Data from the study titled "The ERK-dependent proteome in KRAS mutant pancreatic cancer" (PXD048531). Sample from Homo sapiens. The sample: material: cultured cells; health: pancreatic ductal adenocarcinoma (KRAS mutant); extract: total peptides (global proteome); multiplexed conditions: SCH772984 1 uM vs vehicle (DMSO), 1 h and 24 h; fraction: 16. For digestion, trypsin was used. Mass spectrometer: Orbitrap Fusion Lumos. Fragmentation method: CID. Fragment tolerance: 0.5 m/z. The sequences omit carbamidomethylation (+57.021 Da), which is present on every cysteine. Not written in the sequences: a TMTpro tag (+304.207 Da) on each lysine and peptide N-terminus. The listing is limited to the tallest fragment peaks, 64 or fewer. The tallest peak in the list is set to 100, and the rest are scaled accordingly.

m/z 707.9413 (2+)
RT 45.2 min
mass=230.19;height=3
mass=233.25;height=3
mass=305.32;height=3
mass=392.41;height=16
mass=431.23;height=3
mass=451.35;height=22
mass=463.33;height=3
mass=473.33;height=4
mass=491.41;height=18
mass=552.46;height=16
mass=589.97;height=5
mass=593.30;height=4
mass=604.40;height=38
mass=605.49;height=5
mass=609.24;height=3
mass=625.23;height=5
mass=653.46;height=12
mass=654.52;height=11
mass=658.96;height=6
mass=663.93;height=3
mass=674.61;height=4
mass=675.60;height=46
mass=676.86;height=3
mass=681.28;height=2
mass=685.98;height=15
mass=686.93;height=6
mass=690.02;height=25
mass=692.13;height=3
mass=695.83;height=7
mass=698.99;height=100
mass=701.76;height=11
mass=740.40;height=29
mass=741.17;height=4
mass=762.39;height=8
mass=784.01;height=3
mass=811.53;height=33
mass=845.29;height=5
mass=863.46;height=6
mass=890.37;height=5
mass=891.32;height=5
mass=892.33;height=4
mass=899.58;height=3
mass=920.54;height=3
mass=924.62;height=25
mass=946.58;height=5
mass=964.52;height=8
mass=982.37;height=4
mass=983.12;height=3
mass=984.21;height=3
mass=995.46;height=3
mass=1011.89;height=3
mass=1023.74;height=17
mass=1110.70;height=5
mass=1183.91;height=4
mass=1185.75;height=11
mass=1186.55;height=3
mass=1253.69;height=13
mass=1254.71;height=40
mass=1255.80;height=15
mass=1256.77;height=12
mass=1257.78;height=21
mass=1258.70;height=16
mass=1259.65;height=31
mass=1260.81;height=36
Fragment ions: 451.35 = y1 +K | 552.46 = y2 +T | 653.46 = y3 +T | 740.40 = y4 +S | 811.53 = y5 +A | 924.62 = y6 +L | 1023.74 = y7 +V | 392.41 = b1 +S | 491.41 = b2 +V | 604.40 = b3 +L | 675.60 = b4 +A | 762.39 = b5 +S | 863.46 = b6 +T | 964.52 = b7 +T | 473.33 = b2-H2O | 946.58 = b7-H2O | 463.33 = a2 | 698.99 = precursor-H2O++ | 605.49 = b3 iso1
Top candidate: SVLASTTK - 99%
Modifications: only the fixed ones
Molecular formula: C50[13C]14H113N11[15N]4O19
Monoisotopic mass: 1413.8688 Da
Mass error: -0.5 ppm
Share of listed intensity explained: 52%
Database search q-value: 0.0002
Source protein: Mitotic deacetylase-associated SANT domain protein (MIDEAS, Q6PJG2)
Residues: 494-501
Protein's organism: Homo sapiens
Residues the ladder does not order: none